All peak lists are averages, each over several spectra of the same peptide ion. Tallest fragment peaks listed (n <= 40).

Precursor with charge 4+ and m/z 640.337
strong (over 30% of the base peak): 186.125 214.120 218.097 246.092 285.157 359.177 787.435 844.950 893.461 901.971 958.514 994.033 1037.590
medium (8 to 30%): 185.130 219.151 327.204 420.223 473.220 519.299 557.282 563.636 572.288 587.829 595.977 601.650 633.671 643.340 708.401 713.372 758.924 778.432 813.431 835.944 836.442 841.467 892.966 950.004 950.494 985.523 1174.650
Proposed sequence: NMINVALNN(deam)GTLQHPVKGVHTGSR
Reliability: 98%
Mods: deamidation on N9
Calculated monoisotopic mass: 2557.3183 Da
Intensity explained: 95%
Bond coverage: 16 of 23
Protein: Small ribosomal subunit protein uS5 (rpsE, P0A7W1)
Position in protein: 70-93
Order not shown by the fragments: N1-M2, L12-Q13, P15-V16, G18-V19, T21-R24
Matched peaks: 185.130 = internal AL, 186.125 = internal KG, 214.120 = internal NV, 218.097 = a2, 246.092 = b2, 285.157 = internal NVA, 327.204 = internal INV, 359.177 = b3, 420.223 = y4, 473.220 = b4, 519.299 = y10^2, 557.282 = y5, 563.636 = y16^3, 572.288 = b5, 587.829 = y11^2, 601.650 = y17^3, 708.401 = y13^2, 713.372 = y7, 758.924 = y14^2, 778.432 = y15-H2O^2, 787.435 = y15^2, 835.944 = y16-H2O^2, 836.442 = y16-NH3^2, 841.467 = y8, 844.950 = y16^2, 892.966 = y17-H2O^2, 893.461 = y17-NH3^2, 901.971 = y17^2, 950.004 = y18-NH3^2, 950.494 = y18-NH3^2 isotope, 958.514 = y18^2, 985.523 = y19-NH3^2, 994.033 = y19^2, 1037.590 = y10, 1174.650 = y11

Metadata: The sample under study is from Escherichia coli. Precursor fragmentation: HCD.